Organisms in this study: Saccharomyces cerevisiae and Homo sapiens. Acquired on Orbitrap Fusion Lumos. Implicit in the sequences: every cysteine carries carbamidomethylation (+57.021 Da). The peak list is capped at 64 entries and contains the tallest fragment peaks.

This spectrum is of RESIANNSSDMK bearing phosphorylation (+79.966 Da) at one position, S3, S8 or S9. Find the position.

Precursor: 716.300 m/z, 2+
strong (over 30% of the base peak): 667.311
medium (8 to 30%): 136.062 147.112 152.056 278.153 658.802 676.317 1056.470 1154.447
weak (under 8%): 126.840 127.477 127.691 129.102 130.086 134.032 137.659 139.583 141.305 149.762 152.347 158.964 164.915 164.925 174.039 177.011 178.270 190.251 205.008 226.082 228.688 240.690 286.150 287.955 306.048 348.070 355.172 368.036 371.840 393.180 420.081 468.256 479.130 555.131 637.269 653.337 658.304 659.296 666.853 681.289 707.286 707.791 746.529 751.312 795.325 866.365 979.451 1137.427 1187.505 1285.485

Localization to S3 is in line with b_6 at 751.312, y_8 at 866.365 and y_9 at 979.451; localization to S8 is not. When tested against b_6 at 751.312, y_8 at 866.365 and y_9 at 979.451, the placement at S3 holds and the placement at S9 does not. S3 is the site: RES[Phospho]IANNSSDMK.

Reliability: 0.99
Annotation: y_1-H2O 129.102 | y_1-NH3 130.086 | y_1 147.112 | y_2 278.153 | b_2 286.150 | b_3-H3PO4 355.172 | y_3 393.180 | b_4-H3PO4 468.256 | b_5 637.269 | b_6-H3PO4 653.337 | precursor-H3PO4^2 667.311 | y_6 681.289 | precursor-NH3^2 707.791 | b_6 751.312 | y_7 795.325 | y_8 866.365 | y_9 979.451 | b_10-H3PO4 1056.470 | b_10-NH3 1137.427 | b_10 1154.447 | b_11-H3PO4 1187.505 | b_11 1285.485